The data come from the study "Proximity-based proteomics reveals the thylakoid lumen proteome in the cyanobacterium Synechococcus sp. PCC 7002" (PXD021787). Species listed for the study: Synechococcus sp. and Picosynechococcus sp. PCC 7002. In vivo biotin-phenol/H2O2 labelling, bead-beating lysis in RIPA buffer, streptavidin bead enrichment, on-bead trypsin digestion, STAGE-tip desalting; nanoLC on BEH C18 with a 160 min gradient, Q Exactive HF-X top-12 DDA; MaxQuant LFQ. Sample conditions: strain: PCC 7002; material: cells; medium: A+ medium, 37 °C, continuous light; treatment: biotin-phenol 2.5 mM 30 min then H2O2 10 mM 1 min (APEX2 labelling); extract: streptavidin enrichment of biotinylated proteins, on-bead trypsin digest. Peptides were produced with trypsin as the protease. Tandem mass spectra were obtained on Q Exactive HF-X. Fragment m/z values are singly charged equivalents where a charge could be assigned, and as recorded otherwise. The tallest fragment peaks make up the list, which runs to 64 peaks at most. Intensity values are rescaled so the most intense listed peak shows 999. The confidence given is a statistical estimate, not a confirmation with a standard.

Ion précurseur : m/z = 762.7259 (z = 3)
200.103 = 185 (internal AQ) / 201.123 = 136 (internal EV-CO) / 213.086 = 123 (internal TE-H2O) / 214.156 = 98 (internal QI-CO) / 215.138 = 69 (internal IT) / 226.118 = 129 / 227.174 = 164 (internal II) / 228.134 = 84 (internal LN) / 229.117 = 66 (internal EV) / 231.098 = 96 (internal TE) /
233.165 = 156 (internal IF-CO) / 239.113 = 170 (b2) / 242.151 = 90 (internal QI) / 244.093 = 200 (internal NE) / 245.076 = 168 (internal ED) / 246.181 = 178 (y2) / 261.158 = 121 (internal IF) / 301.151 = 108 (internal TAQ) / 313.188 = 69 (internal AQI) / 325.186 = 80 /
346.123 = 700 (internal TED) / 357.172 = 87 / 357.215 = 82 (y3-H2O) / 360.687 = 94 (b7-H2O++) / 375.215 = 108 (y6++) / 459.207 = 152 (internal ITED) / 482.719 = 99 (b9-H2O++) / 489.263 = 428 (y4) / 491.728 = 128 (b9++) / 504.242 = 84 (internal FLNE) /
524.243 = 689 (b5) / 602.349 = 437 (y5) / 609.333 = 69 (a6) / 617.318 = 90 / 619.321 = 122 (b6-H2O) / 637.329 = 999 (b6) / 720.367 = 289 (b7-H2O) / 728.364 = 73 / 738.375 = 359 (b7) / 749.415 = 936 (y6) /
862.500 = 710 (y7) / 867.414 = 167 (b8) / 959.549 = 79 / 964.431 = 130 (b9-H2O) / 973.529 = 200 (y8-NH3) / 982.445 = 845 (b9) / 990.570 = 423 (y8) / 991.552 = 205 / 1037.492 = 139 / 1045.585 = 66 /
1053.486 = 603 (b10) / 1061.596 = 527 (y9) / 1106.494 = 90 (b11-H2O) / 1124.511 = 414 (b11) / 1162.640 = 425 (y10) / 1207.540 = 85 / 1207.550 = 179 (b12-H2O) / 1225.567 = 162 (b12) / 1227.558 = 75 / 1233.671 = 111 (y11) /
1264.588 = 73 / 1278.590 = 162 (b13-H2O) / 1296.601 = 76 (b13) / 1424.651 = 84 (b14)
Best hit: HTDGIITEDAATAQIFLNEVK - 0.99
Molecular formula: C100H160N26O35
Monoisotopic mass: 2285.1539 Da
Precursor error: +0.8 ppm
Share of listed intensity explained: 92%
Backbone bonds with an ion: 15 of 20
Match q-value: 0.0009
Precursor neutral mass: 2285.156 Da
Order taken from the database: H1-T2, D3-I5, N18-E19, V20-K21